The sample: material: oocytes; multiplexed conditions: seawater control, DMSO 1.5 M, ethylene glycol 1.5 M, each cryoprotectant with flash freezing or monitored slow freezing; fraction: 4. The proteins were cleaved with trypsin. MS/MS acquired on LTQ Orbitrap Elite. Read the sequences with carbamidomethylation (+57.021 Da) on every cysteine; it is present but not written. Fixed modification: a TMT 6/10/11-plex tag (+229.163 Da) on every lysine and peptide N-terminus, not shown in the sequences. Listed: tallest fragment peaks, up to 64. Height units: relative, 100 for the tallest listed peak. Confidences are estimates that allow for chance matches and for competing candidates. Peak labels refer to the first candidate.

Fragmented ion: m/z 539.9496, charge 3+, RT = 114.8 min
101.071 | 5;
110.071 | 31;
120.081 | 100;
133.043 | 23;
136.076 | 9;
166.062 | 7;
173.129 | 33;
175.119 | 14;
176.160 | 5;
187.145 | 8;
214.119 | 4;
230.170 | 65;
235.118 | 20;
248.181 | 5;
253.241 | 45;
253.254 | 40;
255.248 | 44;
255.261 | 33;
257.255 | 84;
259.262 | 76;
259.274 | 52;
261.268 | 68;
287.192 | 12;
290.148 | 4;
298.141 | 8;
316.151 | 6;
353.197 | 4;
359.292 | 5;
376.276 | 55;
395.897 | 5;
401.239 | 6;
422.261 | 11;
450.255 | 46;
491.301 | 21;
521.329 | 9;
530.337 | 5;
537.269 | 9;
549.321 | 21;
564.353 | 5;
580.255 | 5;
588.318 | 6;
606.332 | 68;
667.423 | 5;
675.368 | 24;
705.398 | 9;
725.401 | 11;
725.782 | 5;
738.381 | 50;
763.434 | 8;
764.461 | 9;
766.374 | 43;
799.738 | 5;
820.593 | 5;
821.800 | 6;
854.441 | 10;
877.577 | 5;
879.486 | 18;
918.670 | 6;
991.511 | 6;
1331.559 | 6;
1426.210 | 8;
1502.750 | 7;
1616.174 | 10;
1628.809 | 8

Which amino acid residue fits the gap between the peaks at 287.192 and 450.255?
The two peaks differ by 163.063; this matches tyrosine (Y), residue mass 163.063.

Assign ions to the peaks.
y(1) +K = 376.276; y(2) +D = 491.301; y(3) +D = 606.332; y(4) +V = 705.398; y(4)^2+ = 353.197; b(1) +G = 287.192; b(2) +Y = 450.255; b(3) +V = 549.321; b(5) +GC = 766.374; y(3)-18 = 588.318; a(2) = 422.261; a(3) = 521.329; a(5) = 738.381; imm(F) = 120.081; imm(C(cam)) = 133.043; imm(Y) = 136.076; cleaved tag = 230.170

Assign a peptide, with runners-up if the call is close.
  GYVGCFVDDK	0.99

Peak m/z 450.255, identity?
The signal at m/z 450.255 corresponds to b(2), namely the first 2 residues (GY), charge 1+.

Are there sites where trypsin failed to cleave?
No missed cleavages.